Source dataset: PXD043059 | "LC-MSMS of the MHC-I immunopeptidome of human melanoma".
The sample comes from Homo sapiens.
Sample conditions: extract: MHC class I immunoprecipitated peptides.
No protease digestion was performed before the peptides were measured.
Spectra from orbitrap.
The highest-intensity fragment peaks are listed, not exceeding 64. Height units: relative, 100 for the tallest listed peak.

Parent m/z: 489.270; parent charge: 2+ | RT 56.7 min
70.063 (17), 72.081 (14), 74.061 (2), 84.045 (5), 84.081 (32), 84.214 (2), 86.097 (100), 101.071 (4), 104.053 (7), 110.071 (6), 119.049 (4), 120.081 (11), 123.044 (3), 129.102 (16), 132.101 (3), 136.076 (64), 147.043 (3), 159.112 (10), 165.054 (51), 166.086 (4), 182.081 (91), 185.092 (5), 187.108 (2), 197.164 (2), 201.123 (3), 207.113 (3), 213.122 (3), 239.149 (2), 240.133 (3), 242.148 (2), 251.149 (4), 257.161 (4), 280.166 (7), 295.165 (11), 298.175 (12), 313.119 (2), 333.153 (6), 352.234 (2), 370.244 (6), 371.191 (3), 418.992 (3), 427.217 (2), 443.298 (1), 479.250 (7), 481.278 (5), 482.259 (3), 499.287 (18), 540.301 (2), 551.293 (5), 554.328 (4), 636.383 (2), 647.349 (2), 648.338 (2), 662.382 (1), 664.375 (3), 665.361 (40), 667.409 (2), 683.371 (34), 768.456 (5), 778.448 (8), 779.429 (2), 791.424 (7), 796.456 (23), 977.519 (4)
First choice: KQIEPSLY
Posterior probability: 0.99
Close rivals: n/a
Modified residues: none
Molecular formula: C45H72N10O14
Intensity explained: 73%
Protein: RNA polymerase II-associated protein 3 (RPAP3, Q9H6T3)
Order not fixed by the main ion series: K1-Q2, P5-S6
Assigned peaks:
70.063 17 imm P
72.081 14 ?
74.061 2 ?
84.045 5 imm E-H2O
84.081 32 imm K-NH3
84.214 2 ?
86.097 100 imm L/I
101.071 4 imm Q
104.053 7 ?
110.071 6 ?
119.049 4 ?
120.081 11 ?
123.044 3 ?
129.102 16 ?
132.101 3 ?
136.076 64 imm Y
147.043 3 ?
159.112 10 ?
165.054 51 ?
166.086 4 ?
182.081 91 y1
185.092 5 int PS
187.108 2 ?
197.164 2 ?
201.123 3 int SL
207.113 3 ?
213.122 3 ?
239.149 2 b2-H2O
240.133 3 b2-NH3
242.148 2 int QI
251.149 4 ?
257.161 4 b2
280.166 7 int PSL-H2O
295.165 11 y2
298.175 12 int PSL
313.119 2 ?
333.153 6 ?
352.234 2 b3-H2O
370.244 6 b3
371.191 3 int QIE
418.992 3 ?
427.217 2 int IEPS
443.298 1 ?
479.250 7 y4
481.278 5 b4-H2O
482.259 3 b4-NH3
499.287 18 b4
540.301 2 ?
551.293 5 ?
554.328 4 ?
636.383 2 ?
647.349 2 ?
648.338 2 ?
662.382 1 ?
664.375 3 ?
665.361 40 b6-H2O
667.409 2 ?
683.371 34 b6
768.456 5 a7
778.448 8 b7-H2O
779.429 2 b7-NH3
791.424 7 ?
796.456 23 b7
977.519 4 ?